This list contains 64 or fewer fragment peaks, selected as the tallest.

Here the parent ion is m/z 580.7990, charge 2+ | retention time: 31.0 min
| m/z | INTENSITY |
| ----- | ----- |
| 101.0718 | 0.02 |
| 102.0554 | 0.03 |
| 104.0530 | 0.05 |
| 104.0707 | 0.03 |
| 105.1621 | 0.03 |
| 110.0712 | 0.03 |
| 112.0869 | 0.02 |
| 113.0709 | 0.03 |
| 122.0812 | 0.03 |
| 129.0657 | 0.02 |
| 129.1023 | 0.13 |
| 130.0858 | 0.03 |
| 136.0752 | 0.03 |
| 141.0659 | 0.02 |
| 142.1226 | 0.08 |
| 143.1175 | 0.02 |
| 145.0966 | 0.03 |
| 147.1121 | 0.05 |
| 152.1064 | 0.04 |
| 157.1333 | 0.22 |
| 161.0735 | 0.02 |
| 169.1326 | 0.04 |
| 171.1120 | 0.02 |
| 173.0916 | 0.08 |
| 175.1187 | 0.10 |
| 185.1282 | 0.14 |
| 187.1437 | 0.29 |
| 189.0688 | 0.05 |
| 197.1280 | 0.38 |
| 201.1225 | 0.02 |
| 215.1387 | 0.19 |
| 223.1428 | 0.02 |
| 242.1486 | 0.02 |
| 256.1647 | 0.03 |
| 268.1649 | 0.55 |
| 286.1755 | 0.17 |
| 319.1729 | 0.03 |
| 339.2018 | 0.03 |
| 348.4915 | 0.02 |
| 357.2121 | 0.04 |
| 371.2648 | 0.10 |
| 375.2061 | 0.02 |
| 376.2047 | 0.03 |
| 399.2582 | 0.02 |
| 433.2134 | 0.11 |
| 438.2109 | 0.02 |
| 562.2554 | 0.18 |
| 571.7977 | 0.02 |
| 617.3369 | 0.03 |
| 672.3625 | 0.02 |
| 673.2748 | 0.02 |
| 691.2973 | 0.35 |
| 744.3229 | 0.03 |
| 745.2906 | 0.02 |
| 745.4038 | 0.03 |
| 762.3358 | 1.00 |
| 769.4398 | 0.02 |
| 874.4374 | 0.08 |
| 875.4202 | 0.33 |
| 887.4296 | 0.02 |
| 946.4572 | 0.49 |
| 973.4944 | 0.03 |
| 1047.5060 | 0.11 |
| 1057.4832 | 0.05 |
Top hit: LTAIAEENGSR
Confidence: high
Other candidates: none found
PTMs: none
Calculated monoisotopic mass: 1159.5833 Da
Error: +0.1 ppm
Share of listed intensity explained: 80%
Precursor neutral mass: 1159.583 Da
Residues whose order the peaks leave open: G9-S10
Ion assignments:
175.1187: y1
319.1729: y3
433.2134: y4
562.2554: y5
691.2973: y6
762.3358: y7
875.4202: y8
438.2109: y8++
946.4572: y9
1047.5060: y10
215.1387: b2
286.1755: b3
399.2582: b4
744.3229: y7-H2O
197.1280: b2-H2O
268.1649: b3-H2O
187.1437: a2
371.2648: a4
571.7977: precursor-H2O++
145.0966: int(TA-CO)
157.1333: int(AI-CO)
173.0916: int(TA)
185.1282: int(AI)
256.1647: int(AIA)
357.2121: int(TAIA)
102.0554: imm. E
112.0869: imm. R-NH3

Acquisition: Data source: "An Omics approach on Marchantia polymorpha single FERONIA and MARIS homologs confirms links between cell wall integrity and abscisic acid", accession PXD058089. This one is from Marchantia polymorpha. Experimental condition: run type: fraction series; material: thallus with rhizoids; pooled conditions: Tak-1, Tak-2, Mpfer-1, Mpmri-1; extract: strong cation exchange fractionation; fraction: SCX fraction 6. Digestion: trypsin. Instrument = Q Exactive Plus; fragmentation = HCD.